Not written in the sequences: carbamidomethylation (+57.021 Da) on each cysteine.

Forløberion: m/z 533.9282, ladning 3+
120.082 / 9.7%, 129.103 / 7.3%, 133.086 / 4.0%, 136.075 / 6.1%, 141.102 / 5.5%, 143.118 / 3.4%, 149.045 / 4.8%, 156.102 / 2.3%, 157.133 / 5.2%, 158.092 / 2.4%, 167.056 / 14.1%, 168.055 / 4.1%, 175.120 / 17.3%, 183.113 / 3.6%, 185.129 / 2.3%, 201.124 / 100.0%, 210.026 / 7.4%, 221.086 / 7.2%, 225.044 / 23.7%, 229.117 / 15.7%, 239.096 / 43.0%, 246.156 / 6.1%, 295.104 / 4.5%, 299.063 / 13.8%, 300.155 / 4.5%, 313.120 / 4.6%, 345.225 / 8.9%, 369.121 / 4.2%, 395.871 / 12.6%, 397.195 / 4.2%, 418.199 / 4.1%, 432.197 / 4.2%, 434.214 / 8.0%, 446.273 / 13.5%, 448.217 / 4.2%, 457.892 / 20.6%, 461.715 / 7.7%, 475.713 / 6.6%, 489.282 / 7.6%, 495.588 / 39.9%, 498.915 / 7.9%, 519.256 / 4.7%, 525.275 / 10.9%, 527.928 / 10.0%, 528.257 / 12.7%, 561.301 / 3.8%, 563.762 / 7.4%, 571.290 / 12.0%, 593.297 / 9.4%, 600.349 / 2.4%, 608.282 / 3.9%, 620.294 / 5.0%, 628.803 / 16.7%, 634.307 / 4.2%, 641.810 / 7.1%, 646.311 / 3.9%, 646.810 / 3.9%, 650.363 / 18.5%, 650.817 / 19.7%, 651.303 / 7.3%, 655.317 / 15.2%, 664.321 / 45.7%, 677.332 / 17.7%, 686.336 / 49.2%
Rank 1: DIADLLAAEGFTVAR with a calcium ion in place of two protons (+37.947 Da) (unlocalised)
Match probability: 90%
Alternatives: none found
Peak identities:
175.120,y1 +R
246.156,y2 +A
345.225,y3 +V
446.273,y4 +T
650.363,y6 +GF
593.297,y11++
650.817,y12++ +D
434.214,y12+++
686.336,y13++ +A
457.892,y13+++
495.588,y14+++ +I
229.117,b2 +DI
300.155,b3 +A
528.257,b5 +DL
158.092,y1-NH3
641.810,y12-H2O++
677.332,y13-H2O++
201.124,a2
527.928,prec-H2O+++
157.133,int. IA-CO
185.129,int. IA
120.082,imm F

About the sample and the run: Proteolysis was carried out with trypsin. MS instrument: Q Exactive.